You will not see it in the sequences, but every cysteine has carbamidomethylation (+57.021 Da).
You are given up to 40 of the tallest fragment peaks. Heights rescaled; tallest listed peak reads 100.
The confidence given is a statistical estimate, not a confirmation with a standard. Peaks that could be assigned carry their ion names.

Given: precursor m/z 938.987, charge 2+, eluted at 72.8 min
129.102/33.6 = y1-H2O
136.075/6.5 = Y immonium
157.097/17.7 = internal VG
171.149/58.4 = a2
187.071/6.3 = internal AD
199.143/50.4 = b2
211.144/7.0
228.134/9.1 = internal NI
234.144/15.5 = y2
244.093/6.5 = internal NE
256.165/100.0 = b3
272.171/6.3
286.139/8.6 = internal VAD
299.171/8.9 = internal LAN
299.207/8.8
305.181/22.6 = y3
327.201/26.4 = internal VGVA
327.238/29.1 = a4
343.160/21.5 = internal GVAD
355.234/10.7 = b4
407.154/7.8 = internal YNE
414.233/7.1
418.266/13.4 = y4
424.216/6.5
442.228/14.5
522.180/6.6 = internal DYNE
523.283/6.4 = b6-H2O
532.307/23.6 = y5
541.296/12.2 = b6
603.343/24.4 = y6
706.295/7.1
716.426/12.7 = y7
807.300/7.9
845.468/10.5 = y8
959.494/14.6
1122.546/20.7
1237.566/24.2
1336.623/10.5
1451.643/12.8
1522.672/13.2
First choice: VVGVADVDYNELANIASK (confidence 99%)
Modifications: none
Matched intensity: 77%
Bonds covered: 11 of 17
Taxon: Homo sapiens
Measured neutral mass: 1875.959 Da
Order taken from the database: A5-D6, V7-N10, S17-K18

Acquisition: Organism: Homo sapiens. Sample details: clinical group: histologically normal; time: adult; material: ovary; extract: basic reversed-phase peptide fractionation; method: basic reversed-phase fractionation, LTQ Orbitrap Elite; fraction: 14. Dissociation method: HCD.